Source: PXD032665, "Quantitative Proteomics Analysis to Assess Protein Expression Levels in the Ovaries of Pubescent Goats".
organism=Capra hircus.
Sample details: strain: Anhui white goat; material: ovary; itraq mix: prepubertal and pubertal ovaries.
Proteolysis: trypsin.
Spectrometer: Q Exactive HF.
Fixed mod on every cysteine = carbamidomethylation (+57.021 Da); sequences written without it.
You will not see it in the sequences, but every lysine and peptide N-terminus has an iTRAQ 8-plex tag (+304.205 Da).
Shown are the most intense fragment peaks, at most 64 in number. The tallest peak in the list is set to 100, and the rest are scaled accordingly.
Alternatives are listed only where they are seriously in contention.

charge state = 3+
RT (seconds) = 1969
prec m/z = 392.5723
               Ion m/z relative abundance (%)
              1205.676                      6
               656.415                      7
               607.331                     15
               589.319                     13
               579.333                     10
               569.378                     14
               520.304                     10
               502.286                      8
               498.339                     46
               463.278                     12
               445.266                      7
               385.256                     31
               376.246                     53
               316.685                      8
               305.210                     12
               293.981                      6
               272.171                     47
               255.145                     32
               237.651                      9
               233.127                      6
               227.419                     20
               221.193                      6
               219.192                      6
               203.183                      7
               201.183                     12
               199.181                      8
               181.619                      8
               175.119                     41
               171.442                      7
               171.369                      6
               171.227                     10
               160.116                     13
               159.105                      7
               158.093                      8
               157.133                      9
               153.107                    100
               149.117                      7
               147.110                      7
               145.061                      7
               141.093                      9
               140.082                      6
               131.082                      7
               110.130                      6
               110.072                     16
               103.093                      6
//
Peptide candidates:
- ASGSALLPR (very strong, 99%)
Modifications: only the fixed ones
Elemental formula: C44[13C]7H90N15[15N]O15
Calculated monoisotopic mass: 1174.6977 Da
Mass error: -2.2 ppm
Share of listed intensity explained: 52%
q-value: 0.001
Protein: Spliceosome associated factor 3, U4/U6 recycling protein (SART3, A0A452FI92)
Residues: 910-918
Stretches of unproven order: none
Interpreted peaks: 376.246 is b1, 272.171 is y2, 498.339 is y4, 175.119 is y1, 255.145 is y2-NH3, 385.256 is y3, 607.331 is b4, 569.378 is y5, 589.319 is b4-H2O, 463.278 is b2, 305.210 is tag ion, 520.304 is b3, 502.286 is b3-H2O, 158.093 is y1-NH3, 445.266 is b2-H2O, 145.061 is int(SG), 656.415 is y6